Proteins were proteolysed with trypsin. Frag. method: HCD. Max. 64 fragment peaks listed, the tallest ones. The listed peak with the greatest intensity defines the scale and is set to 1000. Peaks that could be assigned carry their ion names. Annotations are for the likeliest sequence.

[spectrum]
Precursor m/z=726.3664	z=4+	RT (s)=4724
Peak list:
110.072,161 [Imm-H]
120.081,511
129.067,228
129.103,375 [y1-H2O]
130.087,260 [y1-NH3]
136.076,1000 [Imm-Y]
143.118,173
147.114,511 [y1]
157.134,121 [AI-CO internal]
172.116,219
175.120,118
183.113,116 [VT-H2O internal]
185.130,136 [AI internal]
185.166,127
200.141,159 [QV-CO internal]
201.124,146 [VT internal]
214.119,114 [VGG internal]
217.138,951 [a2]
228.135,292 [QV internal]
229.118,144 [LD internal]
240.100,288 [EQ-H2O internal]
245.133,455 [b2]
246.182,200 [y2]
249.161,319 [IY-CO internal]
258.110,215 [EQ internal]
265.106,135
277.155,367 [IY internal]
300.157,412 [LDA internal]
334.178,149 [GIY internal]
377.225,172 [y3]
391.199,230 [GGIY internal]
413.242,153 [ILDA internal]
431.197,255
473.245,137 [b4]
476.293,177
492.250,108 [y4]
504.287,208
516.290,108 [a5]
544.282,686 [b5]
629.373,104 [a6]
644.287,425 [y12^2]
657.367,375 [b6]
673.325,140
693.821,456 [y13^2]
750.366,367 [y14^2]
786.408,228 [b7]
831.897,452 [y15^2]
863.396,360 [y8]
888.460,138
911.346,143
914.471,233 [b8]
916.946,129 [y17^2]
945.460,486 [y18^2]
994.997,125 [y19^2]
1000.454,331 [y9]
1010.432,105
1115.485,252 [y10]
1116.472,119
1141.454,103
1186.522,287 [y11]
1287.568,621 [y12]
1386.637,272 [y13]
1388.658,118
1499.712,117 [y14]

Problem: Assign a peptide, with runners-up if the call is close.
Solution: MILDAIEQVGGIYLVTADHGNAEDMVK 99%

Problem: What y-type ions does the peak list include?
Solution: y1, y2, y3, y4, y8, y9, y10, y11, y12, y13, y14, y15, y17, y18 and y19.

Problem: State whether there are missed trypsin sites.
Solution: No.

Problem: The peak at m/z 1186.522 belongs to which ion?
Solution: What appears at m/z 1186.522 is y11, namely the last 11 residues (ADHGNAEDMVK), charge 1+.